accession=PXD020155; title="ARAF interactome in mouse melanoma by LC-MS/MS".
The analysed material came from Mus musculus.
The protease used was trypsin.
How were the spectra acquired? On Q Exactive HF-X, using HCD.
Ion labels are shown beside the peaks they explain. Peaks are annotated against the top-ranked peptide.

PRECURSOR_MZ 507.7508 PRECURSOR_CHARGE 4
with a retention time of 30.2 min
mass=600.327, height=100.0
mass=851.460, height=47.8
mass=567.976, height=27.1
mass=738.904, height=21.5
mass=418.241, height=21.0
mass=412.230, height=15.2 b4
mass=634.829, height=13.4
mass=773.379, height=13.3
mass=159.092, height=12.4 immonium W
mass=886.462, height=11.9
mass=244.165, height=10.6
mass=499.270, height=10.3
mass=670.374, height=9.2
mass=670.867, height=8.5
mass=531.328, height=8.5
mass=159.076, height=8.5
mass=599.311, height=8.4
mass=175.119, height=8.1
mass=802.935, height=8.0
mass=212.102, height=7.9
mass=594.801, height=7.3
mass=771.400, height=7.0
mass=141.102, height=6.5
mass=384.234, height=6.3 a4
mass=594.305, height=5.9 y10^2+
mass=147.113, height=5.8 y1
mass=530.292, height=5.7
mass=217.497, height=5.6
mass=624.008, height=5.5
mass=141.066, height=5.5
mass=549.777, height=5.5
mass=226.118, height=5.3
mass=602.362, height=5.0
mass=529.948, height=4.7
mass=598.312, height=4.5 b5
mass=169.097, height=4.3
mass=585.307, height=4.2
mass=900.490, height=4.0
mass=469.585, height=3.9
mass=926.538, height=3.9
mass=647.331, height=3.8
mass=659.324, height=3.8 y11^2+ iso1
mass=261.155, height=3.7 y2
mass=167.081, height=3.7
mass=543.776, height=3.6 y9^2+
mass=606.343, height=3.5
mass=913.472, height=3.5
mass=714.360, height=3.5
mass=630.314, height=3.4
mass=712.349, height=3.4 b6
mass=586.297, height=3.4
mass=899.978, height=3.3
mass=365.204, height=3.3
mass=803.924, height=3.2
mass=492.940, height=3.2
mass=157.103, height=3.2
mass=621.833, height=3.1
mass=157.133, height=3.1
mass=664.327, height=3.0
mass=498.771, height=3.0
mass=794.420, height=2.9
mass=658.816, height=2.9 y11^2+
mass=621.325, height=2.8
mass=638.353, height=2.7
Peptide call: RSPAWNETGRQPNSWNK [90%]
Molecular formula: C87H130N30O27
Matched intensity: 12%
Backbone bonds with an ion: 7 of 16
Source protein: Trinucleotide repeat-containing gene 6B protein (Tnrc6b, Q8BKI2)
Neutral mass: 2026.974 Da
Order taken from the database: R1-A4, G9-W15
Another precursor seems to contribute: KLNESQAPK, 2+, precursor 507.78. Ions: 244.165 -> y2 | 530.292 -> y5 | 771.400 -> b7 | 773.379 -> y7 | 886.462 -> y8